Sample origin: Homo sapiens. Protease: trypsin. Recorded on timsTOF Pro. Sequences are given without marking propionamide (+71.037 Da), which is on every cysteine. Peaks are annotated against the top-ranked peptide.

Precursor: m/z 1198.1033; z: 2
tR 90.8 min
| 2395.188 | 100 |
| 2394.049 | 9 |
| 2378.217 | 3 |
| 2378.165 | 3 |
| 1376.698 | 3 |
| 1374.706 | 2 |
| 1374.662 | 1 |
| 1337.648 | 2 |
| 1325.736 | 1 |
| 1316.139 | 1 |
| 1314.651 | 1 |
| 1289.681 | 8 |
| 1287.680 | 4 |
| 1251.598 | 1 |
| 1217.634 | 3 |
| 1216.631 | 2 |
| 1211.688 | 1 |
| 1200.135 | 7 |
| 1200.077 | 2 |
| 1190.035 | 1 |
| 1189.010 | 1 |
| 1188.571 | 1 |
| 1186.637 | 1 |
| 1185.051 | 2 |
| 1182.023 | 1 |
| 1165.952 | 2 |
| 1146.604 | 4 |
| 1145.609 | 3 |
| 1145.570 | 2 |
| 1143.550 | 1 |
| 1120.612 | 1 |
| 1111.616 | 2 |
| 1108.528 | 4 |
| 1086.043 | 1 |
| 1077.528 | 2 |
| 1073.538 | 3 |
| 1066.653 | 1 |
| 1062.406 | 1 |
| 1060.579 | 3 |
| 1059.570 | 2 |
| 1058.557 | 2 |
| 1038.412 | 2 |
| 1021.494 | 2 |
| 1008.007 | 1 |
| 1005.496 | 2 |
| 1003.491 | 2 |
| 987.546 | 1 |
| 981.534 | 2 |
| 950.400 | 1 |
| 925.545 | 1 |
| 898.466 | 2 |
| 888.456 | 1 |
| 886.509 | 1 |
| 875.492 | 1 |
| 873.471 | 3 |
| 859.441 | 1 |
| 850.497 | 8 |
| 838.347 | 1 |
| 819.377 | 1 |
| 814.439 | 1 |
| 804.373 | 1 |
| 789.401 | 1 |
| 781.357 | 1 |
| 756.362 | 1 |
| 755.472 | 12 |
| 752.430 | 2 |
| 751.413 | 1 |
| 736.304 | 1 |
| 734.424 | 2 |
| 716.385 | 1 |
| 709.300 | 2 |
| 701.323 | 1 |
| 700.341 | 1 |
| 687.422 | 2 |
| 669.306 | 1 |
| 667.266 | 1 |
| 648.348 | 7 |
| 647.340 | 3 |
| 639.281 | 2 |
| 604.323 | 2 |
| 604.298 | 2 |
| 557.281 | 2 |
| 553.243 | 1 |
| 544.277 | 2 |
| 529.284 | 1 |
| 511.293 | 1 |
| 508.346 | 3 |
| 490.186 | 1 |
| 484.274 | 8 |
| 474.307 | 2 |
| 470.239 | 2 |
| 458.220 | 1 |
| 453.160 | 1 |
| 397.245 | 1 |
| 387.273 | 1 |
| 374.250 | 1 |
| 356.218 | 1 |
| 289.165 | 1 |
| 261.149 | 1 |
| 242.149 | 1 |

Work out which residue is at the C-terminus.
R, arginine.

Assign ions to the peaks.
242.15: b2, 387.27: y3, 474.31: y4, 484.27: b4, 647.34: b5, 755.47: y7, 804.37: b6-NH3, 1003.49: b8-H2O, 1021.49: b8, 1058.56: y9, 1077.53: y19++, 1108.53: b9, 1145.61: y10, 1146.60: y10 13C, 1216.63: y11, 1217.63: y11 13C, 1287.68: y12, 1337.65: b12, 1374.71: y13, 2395.19: p

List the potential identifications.
LQLEYCSLSAASCEPLASVLR [99%]

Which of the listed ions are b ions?
b2, b4, b5, b8, b9 and b12.